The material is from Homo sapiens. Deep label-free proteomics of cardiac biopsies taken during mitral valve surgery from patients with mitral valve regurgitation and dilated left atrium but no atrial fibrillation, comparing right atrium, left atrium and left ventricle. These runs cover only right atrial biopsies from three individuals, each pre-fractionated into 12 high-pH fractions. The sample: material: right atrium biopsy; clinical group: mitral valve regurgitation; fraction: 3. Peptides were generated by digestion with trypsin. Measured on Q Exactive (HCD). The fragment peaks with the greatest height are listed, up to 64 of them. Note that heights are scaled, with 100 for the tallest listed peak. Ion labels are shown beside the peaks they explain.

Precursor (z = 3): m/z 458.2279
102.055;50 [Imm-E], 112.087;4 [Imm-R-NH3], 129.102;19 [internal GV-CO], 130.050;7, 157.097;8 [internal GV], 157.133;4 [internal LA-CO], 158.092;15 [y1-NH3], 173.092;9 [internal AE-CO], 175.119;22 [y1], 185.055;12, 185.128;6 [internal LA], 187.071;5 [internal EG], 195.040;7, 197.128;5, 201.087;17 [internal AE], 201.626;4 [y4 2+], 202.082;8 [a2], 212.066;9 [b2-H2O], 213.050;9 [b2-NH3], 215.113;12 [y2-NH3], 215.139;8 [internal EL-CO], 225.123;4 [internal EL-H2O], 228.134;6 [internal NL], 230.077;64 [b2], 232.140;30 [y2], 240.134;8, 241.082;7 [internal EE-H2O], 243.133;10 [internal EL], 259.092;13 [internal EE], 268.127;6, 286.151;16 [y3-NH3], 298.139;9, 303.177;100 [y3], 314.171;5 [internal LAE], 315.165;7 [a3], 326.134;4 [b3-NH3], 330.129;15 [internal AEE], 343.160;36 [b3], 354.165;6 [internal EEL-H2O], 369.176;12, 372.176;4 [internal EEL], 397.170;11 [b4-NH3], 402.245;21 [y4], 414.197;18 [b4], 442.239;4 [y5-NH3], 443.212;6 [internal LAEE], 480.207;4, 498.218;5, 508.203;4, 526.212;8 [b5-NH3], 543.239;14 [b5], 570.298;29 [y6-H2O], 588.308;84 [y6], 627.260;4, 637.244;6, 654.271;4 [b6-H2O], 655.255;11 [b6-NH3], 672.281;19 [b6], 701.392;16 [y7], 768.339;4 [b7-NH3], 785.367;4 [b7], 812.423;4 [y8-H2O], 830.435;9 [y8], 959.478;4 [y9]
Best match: DNLAEELEGVAGR
How sure: confident
Modifications: none
Precursor mass error: -0.8 ppm
Backbone bonds with an ion: 10 of 12
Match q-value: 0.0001
Taxon: Homo sapiens
Precursor neutral mass: 1371.662 Da
Stretches of unproven order: D1-N2, E8-G9